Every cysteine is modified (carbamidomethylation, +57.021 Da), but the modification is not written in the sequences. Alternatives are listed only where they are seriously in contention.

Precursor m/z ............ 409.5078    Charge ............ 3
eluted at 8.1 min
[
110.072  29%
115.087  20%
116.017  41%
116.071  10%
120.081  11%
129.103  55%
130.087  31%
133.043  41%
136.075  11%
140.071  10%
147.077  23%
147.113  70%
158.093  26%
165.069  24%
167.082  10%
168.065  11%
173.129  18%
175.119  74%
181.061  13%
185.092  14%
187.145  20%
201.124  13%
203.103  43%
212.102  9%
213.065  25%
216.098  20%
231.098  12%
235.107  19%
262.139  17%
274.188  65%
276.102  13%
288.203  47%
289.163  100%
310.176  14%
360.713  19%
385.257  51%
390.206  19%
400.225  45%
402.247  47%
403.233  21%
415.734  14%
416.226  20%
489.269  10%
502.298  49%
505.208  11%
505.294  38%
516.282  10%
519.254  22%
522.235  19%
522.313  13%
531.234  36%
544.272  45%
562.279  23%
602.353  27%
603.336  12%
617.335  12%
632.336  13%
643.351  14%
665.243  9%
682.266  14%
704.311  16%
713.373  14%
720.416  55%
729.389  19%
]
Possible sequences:
1. KSECCCLGGR	0.99
PTMs: only the fixed ones; Formula: C45H79N17O17S3; Calculated mass: 1225.5002 Da; Matched intensity: 20%; Protein's organism: Danio rerio
Interpreted peaks: Imm-C(cam) 133.04, y(1)-17 158.09, y(1) 175.12, y(3) 289.16, y(4) 402.25, b(4) 505.21, y(5) 562.28, b(5) 665.24

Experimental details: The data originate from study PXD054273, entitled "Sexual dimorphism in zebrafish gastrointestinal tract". Organism of origin: Danio rerio. The sample: material: gastrointestinal tract. Proteins were proteolysed with trypsin. Spectra were acquired by HCD fragmentation; the instrument was Q Exactive HF.